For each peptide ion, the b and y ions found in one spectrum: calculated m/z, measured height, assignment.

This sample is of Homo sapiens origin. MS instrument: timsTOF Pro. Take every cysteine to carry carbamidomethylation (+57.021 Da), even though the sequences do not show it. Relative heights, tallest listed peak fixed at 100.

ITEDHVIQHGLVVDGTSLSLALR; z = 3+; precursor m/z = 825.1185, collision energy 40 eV
537.272: 100 [b(9)++]
559.356: 45 [y(5)]
565.783: 88 [b(10)++]
596.267: 60 [b(5)]
622.325: 58 [b(11)++]
671.859: 89 [b(12)++]
672.440: 46 [y(6)]
695.336: 36 [b(6)]
721.394: 44 [b(13)++]
759.472: 56 [y(7)]
778.907: 69 [b(14)++]
807.418: 55 [b(15)++]
808.420: 14 [b(7)]
890.010: 50 [y(17)++]
917.541: 40 [y(9)]
936.479: 46 [b(8)]
1032.568: 84 [y(10)]
1130.108: 60 [y(21)++]
1131.637: 35 [y(11)]
1180.632: 51 [y(22)++]
1230.705: 37 [y(12)]
1243.643: 44 [b(11)]
1400.811: 35 [y(14)]

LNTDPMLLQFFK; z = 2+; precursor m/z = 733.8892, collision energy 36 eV
228.134: 70 [b(2)]
294.181: 73 [y(2)]
329.182: 74 [b(3)]
444.209: 49 [b(4)]
569.308: 59 [y(4)]
682.392: 100 [y(5)]
785.386: 49 [b(7)]
898.470: 58 [b(8)]
926.517: 13 [y(7)]
1023.570: 52 [y(8)]
1138.597: 72 [y(9)]
1239.644: 7 [y(10)]

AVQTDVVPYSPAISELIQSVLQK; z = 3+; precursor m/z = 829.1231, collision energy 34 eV
299.171: 56 [b(3)]
464.795: 89 [y(8)++]
487.324: 70 [y(4)]
515.246: 100 [b(5)]
574.356: 68 [y(5)]
614.314: 77 [b(6)]
702.414: 21 [y(6)]
713.383: 67 [b(7)]
713.419: 73 [y(13)++]
756.935: 82 [y(14)++]
815.499: 66 [y(7)]
886.993: 39 [y(16)++]
928.583: 42 [y(8)]
936.527: 63 [y(17)++]
973.499: 7 [b(9)]
1144.657: 57 [y(10)]
1328.778: 18 [y(12)]
1512.863: 30 [y(14)]

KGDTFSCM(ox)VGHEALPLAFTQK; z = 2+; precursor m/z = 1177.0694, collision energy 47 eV
594.325: 100 [y(5)]
796.329: 66 [b(7)]
917.545: 49 [y(8)]
988.583: 49 [y(9)]
1117.625: 18 [y(10)]
1436.593: 58 [b(13)]
1549.677: 100 [b(14)]